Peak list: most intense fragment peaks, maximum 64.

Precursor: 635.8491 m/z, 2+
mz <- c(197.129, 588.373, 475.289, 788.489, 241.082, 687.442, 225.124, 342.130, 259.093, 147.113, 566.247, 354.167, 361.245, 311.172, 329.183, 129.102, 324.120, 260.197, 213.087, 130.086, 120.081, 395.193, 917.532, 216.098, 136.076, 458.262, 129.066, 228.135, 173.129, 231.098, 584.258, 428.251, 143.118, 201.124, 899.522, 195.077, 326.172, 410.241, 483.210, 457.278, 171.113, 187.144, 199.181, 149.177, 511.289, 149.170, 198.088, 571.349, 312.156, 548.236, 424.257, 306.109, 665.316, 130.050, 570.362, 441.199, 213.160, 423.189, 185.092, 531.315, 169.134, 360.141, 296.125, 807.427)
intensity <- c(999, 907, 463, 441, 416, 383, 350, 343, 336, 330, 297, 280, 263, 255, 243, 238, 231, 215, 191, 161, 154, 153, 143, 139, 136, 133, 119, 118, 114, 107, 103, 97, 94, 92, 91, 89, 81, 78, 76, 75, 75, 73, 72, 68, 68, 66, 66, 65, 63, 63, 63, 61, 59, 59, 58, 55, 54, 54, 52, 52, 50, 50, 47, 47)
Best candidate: (-17.03)-QIEETVLNTIK
Est. probability: 99%
Calculated monoisotopic mass: 1269.6816 Da
Share of listed intensity explained: 80%
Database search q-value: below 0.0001
Precursor neutral mass: 1269.684 Da
Residues the ladder does not order: Q1-I2
Fragment assignments:
147.113	y1+
260.197	y2+
361.245	y3+
475.289	y4+
588.373	y5+
687.442	y6+
788.489	y7+
917.532	y8+
225.124	b2+
354.167	b3+
483.210	b4+
584.258	b5+
129.102	y1-H2O+
130.086	y1-NH3+
457.278	y4-H2O+
458.262	y4-NH3+
570.362	y5-H2O+
571.349	y5-NH3+
899.522	y8-H2O+
566.247	b5-H2O+
665.316	b6-H2O+
197.129	a2+
326.172	a3+
173.129	internal TV-CO
198.088	internal NT-H2O
201.124	internal TV
213.087	internal ET-H2O
213.160	internal VL
216.098	internal NT
228.135	internal LN
231.098	internal ET
241.082	internal EE-H2O
259.093	internal EE
311.172	internal LNT-H2O
329.183	internal LNT
342.130	internal EET-H2O
360.141	internal EET
428.251	internal TVLN

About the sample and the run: Taxonomy: Fusobacterium nucleatum subsp. nucleatum ATCC 23726. Conditions of this sample: strain: ATCC 23726; material: cells; genome: NZ_CP028109.1. The proteins were cleaved with trypsin. MS/MS on Orbitrap Fusion, fragmentation by HCD.